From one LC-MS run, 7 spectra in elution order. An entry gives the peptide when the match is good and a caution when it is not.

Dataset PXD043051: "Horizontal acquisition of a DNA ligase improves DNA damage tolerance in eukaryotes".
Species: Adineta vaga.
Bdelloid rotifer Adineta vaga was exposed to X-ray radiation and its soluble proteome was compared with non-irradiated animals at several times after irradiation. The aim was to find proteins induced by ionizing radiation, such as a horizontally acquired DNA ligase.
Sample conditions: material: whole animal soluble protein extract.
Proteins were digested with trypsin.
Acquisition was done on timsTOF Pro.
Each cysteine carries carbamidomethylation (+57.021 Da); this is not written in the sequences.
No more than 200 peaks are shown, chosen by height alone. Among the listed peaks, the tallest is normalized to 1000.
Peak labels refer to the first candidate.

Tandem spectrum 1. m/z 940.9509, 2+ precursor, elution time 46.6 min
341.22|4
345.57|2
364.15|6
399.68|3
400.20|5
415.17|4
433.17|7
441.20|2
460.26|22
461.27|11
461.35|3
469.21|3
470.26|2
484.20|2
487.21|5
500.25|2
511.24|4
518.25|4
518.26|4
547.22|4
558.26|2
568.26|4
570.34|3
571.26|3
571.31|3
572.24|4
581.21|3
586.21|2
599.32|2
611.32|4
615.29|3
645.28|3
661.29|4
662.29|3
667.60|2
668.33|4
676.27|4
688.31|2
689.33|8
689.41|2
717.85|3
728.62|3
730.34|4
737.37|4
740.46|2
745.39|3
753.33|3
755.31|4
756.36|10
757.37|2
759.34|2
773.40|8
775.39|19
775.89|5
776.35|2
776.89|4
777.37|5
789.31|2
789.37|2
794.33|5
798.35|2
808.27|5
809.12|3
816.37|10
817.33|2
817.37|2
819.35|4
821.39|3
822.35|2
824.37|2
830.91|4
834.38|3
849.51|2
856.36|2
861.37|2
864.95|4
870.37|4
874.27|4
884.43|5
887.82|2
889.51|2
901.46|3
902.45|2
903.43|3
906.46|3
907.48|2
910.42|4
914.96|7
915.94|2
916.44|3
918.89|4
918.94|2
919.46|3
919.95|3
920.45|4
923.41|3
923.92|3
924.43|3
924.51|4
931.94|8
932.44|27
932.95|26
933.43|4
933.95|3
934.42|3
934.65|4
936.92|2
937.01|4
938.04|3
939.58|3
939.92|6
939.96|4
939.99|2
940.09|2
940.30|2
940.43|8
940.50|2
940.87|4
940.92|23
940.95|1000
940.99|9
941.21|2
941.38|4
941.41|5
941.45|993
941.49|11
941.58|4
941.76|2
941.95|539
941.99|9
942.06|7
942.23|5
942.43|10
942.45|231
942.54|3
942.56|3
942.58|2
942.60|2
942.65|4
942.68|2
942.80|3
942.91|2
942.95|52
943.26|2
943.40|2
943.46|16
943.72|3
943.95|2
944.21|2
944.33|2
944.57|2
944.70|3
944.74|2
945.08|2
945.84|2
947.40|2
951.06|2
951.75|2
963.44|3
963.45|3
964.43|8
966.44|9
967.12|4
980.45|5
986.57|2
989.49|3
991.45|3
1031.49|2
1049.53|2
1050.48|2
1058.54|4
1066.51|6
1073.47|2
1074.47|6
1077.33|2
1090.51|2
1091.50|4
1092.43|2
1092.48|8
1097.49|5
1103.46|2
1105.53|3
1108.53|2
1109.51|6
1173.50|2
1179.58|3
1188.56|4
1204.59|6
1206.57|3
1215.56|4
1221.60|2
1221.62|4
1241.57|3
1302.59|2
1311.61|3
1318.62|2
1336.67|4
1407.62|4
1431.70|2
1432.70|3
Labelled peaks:
940.95  parent++
932.44  parent-NH3++
932.95  parent-NH3++ M+1
460.26  y3+
775.39  y13++
461.27  y3+ M+1
816.37  y7-NH3+
756.36  b7-NH3+
773.40  b7+
931.94  parent-H2O++
689.33  y5+
433.17  b4+
1204.59  y10-NH3+
775.89  y13++ M+1
884.43  b8-NH3+
980.45  y8+
415.17  b4-H2O+
830.91  y14-H2O++
341.22  internal-LNI
1091.50  y9-NH3+
1221.62  y10+
668.33  y11++
1105.53  b10+
901.46  b8+
963.44  y8-NH3+
745.39  a7+
1432.70  y12-NH3+ M+1
789.37  b14++
558.26  y4-NH3+
902.45  b8+ M+1
1090.51  y9-H2O+
1431.70  y12-NH3+
1031.49  b9-NH3+
1318.62  y11-NH3+
1108.53  y9+
759.34  y6-NH3+
817.37  y7-NH3+ M+1
Possible sequences:
- AMETLNIQFGSNDRER, 0.95
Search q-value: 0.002 | From protein: Guanine nucleotide-binding protein G(O) subunit alpha (XAT740_LOCUS38743, A0A815S382)

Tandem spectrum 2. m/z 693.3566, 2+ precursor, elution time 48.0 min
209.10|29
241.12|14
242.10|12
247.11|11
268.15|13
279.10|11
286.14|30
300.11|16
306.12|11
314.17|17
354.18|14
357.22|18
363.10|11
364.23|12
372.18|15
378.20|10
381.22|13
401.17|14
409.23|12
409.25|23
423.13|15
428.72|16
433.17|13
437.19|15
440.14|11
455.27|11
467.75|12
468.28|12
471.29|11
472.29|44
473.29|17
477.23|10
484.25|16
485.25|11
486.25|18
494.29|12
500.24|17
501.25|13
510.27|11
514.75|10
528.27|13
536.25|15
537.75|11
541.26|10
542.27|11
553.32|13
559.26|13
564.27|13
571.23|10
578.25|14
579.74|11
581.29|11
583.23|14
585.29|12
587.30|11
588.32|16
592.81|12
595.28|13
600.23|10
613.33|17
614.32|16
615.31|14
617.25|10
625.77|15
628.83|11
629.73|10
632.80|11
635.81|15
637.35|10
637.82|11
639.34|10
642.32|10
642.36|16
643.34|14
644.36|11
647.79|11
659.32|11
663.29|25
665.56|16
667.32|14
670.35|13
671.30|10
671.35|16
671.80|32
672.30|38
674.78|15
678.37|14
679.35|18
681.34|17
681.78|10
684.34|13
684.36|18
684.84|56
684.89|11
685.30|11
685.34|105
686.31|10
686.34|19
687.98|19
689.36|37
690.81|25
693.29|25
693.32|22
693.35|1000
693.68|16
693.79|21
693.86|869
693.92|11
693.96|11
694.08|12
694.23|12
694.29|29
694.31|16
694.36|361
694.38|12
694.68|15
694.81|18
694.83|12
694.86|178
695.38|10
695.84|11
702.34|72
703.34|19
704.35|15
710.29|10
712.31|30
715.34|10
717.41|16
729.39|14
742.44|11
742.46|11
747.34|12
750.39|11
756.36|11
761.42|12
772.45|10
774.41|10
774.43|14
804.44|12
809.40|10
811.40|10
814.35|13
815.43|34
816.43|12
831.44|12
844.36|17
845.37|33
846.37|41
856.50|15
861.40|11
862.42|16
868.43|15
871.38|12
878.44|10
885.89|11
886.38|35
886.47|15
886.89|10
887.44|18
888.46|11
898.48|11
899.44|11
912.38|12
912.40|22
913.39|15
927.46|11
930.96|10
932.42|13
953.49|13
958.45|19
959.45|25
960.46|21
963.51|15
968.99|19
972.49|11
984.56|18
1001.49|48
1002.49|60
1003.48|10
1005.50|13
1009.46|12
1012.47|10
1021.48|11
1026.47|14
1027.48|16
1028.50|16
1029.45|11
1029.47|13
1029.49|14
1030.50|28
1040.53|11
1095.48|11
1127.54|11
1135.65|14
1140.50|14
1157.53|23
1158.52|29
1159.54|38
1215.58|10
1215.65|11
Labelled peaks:
693.35  parent++
693.86  parent++ M+1
702.34  y6+
1002.49  y9+ M+1
684.84  parent-NH3++
1001.49  y9+
472.29  y4+
815.43  y7+
286.14  b3+
703.34  y6+ M+1
684.36  b7+
473.29  y4+ M+1
500.24  b5+
704.35  y6+ M+2
886.47  y8+
501.25  y9++
684.34  parent-H2O++
816.43  y7+ M+1
542.27  y10-NH3++
455.27  y4-NH3+
1215.58  y11+
Possible sequences:
- AVDVDAIDDPVTR, 0.75
- another sequence or form, 0.25

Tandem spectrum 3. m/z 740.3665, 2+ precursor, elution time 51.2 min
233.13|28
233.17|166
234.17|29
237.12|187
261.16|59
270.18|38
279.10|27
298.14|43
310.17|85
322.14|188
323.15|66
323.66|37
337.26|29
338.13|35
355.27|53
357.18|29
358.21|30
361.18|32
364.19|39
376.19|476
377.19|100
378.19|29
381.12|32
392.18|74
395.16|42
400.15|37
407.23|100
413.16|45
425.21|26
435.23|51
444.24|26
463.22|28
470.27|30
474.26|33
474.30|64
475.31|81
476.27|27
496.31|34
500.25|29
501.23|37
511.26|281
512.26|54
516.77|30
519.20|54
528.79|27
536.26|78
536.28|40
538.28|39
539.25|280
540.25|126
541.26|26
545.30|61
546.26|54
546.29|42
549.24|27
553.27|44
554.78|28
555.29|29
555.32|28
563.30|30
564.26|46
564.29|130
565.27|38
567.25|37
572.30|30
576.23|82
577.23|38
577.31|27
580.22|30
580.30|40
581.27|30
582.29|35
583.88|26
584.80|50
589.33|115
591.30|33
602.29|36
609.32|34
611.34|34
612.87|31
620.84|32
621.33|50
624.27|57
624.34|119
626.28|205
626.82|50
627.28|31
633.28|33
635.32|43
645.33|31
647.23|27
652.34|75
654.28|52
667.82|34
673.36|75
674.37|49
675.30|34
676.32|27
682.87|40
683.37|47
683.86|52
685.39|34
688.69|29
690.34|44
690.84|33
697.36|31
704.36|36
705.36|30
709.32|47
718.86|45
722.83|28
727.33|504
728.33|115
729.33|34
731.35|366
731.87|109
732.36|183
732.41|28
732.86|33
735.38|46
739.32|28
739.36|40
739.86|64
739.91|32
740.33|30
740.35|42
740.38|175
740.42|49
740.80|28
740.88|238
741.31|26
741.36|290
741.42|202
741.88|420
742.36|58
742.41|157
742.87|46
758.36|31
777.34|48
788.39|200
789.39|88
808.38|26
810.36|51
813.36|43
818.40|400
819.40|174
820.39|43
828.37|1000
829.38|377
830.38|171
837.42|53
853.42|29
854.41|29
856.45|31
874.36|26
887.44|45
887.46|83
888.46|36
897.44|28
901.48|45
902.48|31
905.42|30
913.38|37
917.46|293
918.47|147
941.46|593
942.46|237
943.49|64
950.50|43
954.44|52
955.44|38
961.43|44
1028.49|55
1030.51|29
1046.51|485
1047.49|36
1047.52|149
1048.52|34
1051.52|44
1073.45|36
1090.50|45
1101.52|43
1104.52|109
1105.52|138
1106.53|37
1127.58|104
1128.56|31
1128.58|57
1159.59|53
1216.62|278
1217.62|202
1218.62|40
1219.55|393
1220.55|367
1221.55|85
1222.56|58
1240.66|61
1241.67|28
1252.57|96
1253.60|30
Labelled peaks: -
Possible sequences: unassigned
Some peaks fit a peptide that may have been co-isolated: TYGIEVNDDSVIR, 2+, precursor 740.87. Ions: b3+ 322.14, b4+ 435.23, y4+ 474.30, b5+ 564.26, y5+ 589.33, y6+ 704.36, y7+ 818.40, y8+ 917.46, y9+ 1046.51, y10+ 1159.59, y11+ 1216.62

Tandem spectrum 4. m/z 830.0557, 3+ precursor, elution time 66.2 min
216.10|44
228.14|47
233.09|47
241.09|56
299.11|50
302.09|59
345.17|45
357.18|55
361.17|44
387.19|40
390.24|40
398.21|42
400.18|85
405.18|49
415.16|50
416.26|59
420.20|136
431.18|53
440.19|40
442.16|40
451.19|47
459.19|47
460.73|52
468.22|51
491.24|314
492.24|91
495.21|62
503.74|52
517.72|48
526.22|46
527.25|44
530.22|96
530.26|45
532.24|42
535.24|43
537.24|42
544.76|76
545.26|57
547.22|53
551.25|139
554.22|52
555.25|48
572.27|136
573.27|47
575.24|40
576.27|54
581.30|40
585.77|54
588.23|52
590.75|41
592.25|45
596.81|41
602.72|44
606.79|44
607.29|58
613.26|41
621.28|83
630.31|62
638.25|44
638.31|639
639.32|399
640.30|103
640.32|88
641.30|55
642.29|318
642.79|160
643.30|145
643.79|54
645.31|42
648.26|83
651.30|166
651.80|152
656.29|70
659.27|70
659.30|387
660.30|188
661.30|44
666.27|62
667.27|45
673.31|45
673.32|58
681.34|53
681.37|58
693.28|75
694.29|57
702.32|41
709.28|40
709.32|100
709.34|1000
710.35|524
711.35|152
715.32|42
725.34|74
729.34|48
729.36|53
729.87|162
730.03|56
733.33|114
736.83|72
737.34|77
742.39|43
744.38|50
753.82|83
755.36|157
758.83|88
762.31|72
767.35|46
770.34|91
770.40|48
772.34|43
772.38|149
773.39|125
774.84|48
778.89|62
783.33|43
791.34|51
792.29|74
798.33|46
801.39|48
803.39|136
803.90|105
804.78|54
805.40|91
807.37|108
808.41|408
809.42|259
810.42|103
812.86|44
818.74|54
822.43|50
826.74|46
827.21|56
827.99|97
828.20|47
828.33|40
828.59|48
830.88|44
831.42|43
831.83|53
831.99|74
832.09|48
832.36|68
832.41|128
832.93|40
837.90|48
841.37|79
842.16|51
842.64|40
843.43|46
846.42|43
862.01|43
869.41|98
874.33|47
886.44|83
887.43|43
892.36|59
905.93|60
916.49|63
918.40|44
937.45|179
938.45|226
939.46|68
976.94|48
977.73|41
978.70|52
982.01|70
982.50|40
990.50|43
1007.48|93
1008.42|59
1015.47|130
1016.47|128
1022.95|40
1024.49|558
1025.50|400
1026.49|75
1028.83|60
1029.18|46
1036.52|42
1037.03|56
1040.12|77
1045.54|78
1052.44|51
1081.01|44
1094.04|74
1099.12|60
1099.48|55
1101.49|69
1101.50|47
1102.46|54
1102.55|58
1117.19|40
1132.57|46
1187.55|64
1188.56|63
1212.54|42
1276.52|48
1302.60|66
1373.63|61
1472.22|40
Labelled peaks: -
Possible sequences: no peptide assigned

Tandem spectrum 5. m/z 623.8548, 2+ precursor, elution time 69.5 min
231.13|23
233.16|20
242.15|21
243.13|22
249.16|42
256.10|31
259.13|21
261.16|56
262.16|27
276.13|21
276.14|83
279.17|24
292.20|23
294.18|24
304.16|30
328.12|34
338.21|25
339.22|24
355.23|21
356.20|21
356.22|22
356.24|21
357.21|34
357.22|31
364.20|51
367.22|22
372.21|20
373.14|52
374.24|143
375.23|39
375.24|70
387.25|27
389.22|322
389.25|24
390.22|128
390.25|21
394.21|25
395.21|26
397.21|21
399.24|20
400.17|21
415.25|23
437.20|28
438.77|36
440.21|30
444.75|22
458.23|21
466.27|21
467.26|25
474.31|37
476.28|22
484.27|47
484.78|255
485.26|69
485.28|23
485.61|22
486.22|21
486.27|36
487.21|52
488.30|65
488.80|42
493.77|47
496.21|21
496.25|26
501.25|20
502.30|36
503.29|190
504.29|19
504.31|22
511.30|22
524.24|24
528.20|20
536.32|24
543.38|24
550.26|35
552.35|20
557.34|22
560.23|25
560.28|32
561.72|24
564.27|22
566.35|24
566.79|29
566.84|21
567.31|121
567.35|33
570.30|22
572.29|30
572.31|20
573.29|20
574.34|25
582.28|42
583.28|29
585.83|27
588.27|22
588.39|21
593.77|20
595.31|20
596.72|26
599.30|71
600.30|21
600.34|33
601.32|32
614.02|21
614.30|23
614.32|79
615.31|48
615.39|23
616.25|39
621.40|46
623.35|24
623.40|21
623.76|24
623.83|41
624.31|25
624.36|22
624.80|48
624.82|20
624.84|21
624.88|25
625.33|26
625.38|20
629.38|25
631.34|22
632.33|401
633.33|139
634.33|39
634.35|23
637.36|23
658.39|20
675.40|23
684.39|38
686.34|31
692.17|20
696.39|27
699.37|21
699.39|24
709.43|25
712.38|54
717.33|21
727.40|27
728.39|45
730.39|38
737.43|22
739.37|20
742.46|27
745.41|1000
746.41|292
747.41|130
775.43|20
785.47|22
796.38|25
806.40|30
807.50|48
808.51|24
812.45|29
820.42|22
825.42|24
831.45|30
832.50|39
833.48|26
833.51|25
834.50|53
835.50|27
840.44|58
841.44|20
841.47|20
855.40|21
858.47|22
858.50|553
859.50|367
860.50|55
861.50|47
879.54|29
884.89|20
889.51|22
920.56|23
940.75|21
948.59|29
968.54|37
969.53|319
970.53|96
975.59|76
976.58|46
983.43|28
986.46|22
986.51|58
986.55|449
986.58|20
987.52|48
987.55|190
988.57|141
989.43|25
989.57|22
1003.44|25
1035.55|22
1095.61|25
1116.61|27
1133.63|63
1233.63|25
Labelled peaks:
745.41  y6+
858.50  y7+
986.55  y8+
632.33  y5+
859.50  y7+ M+1
389.22  b3+
969.53  y8-NH3+
746.41  y6+ M+1
484.78  y8-H2O++
503.29  y4+
987.55  y8+ M+1
374.24  y3+
988.57  y8+ M+2
633.33  y5+ M+1
747.41  y6+ M+2
390.22  b3+ M+1
567.31  y9++
970.53  y8-NH3+ M+1
276.14  internal-FQ
614.32  y5-H2O+
375.24  y3+ M+1
485.26  y4-H2O+
1133.63  y9+
261.16  b2+
860.50  y7+ M+2
373.14  internal-EEN
364.20  y6-H2O++
615.31  y5-NH3+
861.50  y7+ M+3
493.77  y8++
484.27  internal-QLLE
728.39  y6-NH3+
634.33  y5+ M+2
968.54  y8-H2O+
474.31  a4+
502.30  b4+
357.21  y3-NH3+
727.40  b6-NH3+
1116.61  y9-NH3+
338.21  internal-LLE-H2O
485.28  y8-H2O++ M+1
615.39  b5+
243.13  internal-LE
989.57  y8+ M+3
356.22  internal-LLE
486.22  internal-LEEN
242.15  internal-QL
841.47  y7-NH3+
504.29  y4+ M+1
Possible sequences:
- LFQLLEENLK, 0.95
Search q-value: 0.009

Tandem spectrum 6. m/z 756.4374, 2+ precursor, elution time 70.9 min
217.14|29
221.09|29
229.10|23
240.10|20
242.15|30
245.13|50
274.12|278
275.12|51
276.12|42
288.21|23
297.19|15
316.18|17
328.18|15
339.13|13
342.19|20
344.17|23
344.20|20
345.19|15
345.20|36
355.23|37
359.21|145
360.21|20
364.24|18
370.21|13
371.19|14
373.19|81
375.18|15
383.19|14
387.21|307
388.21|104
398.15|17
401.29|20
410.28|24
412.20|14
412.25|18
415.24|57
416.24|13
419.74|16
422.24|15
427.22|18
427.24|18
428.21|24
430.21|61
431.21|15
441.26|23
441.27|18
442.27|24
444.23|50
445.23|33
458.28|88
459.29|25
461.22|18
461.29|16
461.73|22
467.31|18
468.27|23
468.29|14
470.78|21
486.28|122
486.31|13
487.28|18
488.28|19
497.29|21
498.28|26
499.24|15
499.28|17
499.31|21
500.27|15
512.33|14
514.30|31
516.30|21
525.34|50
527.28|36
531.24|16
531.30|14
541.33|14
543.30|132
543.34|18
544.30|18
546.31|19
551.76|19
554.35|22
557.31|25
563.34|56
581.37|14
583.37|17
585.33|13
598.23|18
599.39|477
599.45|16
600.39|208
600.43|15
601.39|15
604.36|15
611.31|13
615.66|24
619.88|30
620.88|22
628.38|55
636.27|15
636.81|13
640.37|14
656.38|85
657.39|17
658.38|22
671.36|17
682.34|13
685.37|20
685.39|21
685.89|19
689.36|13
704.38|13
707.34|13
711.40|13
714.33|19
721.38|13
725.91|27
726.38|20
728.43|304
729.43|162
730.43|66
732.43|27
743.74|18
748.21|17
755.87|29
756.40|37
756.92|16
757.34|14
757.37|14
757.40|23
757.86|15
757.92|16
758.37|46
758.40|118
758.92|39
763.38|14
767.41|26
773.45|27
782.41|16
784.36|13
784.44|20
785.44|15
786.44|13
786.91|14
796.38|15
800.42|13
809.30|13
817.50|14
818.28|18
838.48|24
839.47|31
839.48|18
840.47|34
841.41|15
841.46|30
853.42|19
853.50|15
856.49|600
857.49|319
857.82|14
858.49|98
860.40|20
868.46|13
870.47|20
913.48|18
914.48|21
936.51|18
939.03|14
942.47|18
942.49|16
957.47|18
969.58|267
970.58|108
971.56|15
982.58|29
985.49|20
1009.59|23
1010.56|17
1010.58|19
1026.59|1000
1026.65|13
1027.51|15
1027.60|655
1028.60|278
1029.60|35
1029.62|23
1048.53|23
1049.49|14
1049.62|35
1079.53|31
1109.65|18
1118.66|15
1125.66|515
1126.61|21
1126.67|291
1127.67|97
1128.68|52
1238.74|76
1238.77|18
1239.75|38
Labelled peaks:
856.49  y7+
599.39  y5+
857.49  y7+ M+1
728.43  y6+
969.58  y8+
600.39  y5+ M+1
729.43  y6+ M+1
543.30  b5+
970.58  y8+ M+1
858.49  y7+ M+2
656.38  b6+
373.19  internal-MLQ
730.43  y6+ M+2
430.21  internal-LNAM
628.38  a6+
444.23  internal-AMLQ
355.23  y3-NH3+
839.47  y7-NH3+
767.41  b7-NH3+
838.48  y7-H2O+
914.48  b8+ M+1
784.44  b7+
913.48  b8+
839.48  y7-H2O+ M+1
544.30  b5+ M+1
412.25  b4+
419.74  y7-H2O++
601.39  y5+ M+2
785.44  b7+ M+1
371.19  internal-LQE
786.44  b7+ M+2
711.40  y6-NH3+
Possible sequences:
- LLNAMLQEVQPKK, 0.70
- another sequence or form, 0.30

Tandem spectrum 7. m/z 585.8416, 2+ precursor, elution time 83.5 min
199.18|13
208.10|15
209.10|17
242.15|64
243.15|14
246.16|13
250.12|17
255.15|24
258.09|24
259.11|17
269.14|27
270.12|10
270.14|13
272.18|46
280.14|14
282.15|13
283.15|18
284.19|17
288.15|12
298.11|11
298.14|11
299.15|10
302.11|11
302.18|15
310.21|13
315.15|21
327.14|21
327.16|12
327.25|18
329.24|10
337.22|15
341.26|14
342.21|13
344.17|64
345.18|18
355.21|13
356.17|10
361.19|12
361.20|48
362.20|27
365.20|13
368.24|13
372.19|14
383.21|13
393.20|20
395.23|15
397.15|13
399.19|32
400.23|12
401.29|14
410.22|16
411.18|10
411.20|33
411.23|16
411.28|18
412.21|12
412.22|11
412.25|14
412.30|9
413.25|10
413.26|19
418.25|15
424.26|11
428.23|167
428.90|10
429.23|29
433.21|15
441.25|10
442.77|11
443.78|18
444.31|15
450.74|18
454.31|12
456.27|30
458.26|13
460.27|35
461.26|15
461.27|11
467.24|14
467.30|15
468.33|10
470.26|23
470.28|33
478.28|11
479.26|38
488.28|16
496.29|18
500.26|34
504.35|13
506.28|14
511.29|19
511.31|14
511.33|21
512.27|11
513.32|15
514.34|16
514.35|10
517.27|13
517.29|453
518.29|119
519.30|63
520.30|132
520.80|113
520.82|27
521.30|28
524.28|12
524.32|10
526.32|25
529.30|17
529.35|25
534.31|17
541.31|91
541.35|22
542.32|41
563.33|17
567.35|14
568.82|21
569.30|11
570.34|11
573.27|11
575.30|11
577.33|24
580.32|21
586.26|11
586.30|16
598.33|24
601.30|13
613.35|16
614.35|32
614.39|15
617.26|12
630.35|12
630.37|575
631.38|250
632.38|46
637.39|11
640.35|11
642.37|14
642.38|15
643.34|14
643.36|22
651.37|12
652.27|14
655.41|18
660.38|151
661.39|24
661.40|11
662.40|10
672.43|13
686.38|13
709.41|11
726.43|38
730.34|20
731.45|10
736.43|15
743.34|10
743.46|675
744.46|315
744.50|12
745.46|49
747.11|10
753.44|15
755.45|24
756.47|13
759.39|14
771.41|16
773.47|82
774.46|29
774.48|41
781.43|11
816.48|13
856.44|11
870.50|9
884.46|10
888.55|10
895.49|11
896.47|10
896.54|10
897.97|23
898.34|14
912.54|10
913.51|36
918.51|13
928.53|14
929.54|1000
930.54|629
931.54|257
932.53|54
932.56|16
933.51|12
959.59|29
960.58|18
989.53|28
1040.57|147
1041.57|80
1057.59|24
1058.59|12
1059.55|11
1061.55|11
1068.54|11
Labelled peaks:
929.54  y7+
743.46  y6+
930.54  y7+ M+1
630.37  y5+
517.29  y4+
744.46  y6+ M+1
931.54  y7+ M+2
631.38  y5+ M+1
428.23  b3+
1040.57  y8-NH3+
518.29  y4+ M+1
541.31  b4+
1041.57  y8-NH3+ M+1
242.15  b2+
344.17  y2-NH3+
519.30  y4+ M+2
745.46  y6+ M+2
361.20  y2+
632.38  y5+ M+2
542.32  b4+ M+1
726.43  y6-NH3+
460.27  y3+
500.26  y4-NH3+
411.20  b3-NH3+
470.28  internal-WLLG
429.23  b3+ M+1
577.33  parent-NH3++
1057.59  y8+
315.15  internal-QW
413.26  internal-WLL
345.18  y2-NH3+ M+1
529.30  y8++
613.35  y5-NH3+
410.22  b3-H2O+
513.32  a4+
243.15  b2+ M+1
412.21  b3-NH3+ M+1
524.28  b4-NH3+
400.23  a3+
1058.59  y8+ M+1
461.27  y3+ M+1
Possible sequences:
- LQWLLGVWR, 0.50
- IQWLLGVWR, 0.50